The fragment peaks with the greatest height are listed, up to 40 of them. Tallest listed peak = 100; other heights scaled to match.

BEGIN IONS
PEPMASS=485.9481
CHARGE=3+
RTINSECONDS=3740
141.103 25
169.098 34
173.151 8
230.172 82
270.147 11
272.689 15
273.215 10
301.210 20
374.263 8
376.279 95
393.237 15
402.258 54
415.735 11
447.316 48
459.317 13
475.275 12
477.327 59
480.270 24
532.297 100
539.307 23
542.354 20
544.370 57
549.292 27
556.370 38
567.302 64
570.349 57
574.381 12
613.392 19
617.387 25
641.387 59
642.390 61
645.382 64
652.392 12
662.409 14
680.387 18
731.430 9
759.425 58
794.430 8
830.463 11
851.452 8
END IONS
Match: (+229.16)-YSSLNGQTK(+229.16)
Confidence: 99%
Mods: a TMT 6/10/11-plex tag on the N-terminus and a TMT 6/10/11-plex tag on K9 | Formula: C58[13C]8H108N14[15N]2O20 | Calculated monoisotopic mass: 1454.8135 Da | Backbone bonds with an ion: 8 of 8 | Protein: DegT/DnrJ/EryC1/StrS aminotransferase (Dhaf_1037, B8FZM3) | Organism: Desulfitobacterium hafniense | Stretches of unproven order: none
Fragment annotation: {"376.28": "y1", "230.17": "cleaved tag", "567.30": "b3", "645.38": "y4-17", "477.33": "y2", "759.43": "y5-17", "549.29": "b3-18", "480.27": "b2", "539.31": "a3", "680.39": "b4", "393.24": "b1", "662.41": "y4", "459.32": "y2-18", "652.39": "a4", "851.45": "b6", "794.43": "b5"}

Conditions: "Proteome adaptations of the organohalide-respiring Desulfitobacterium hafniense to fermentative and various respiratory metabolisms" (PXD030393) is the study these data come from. The sample was sourced from Desulfitobacterium hafniense DCB-2. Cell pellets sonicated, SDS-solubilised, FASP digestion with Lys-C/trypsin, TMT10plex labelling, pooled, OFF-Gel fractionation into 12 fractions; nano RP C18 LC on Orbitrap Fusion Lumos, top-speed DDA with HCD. Protein cleavage by trypsin. The instrument was Orbitrap Fusion Lumos, and the fragmentation method was HCD.